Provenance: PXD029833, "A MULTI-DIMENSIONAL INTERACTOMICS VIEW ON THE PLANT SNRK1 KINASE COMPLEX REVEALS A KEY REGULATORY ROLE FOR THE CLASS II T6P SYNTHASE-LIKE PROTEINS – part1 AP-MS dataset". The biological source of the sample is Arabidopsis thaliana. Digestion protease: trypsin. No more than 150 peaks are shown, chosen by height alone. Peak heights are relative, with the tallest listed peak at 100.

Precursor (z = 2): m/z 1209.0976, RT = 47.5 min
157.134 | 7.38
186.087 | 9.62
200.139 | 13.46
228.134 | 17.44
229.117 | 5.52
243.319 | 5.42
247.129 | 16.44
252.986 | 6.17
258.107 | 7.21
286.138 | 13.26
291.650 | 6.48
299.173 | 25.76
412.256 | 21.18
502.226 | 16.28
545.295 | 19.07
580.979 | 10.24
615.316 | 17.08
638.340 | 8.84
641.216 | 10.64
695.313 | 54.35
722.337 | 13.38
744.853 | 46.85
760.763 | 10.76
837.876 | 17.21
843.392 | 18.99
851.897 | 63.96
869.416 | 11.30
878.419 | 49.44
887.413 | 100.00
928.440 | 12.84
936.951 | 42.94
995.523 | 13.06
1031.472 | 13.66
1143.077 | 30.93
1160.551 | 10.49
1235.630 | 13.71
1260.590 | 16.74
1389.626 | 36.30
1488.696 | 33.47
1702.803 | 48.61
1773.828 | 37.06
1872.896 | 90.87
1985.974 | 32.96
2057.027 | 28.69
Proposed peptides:
1. RTEDLGGNSTTQEVVDAVIANLD, probability 0.99
Monoisotopic mass: 2416.1718 Da
Share of listed intensity explained: 84%
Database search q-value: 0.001
Peptide ends: one end was not made by the enzyme
Fragment annotation: 247.13 [y2], 545.30 [y5], 502.23 [b4], 615.32 [b5], 843.39 [b8], 1031.47 [b10], 1260.59 [b12], 1389.63 [b13], 695.31 [b13²⁺], 1488.70 [b14], 744.85 [b14²⁺], 1702.80 [b16], 851.90 [b16²⁺], 1773.83 [b17], 887.41 [b17²⁺], 1872.90 [b18], 936.95 [b18²⁺], 1985.97 [b19], 2057.03 [b20], 229.12 [y2-H2O], 878.42 [b17-H2O²⁺], 928.44 [b18-NH3²⁺], 186.09 [internal AN], 200.14 [internal NL-CO], 228.13 [internal NL], 258.11 [internal QE], 286.14 [internal DLG], 299.17 [internal IAN], 412.26 [internal IANL]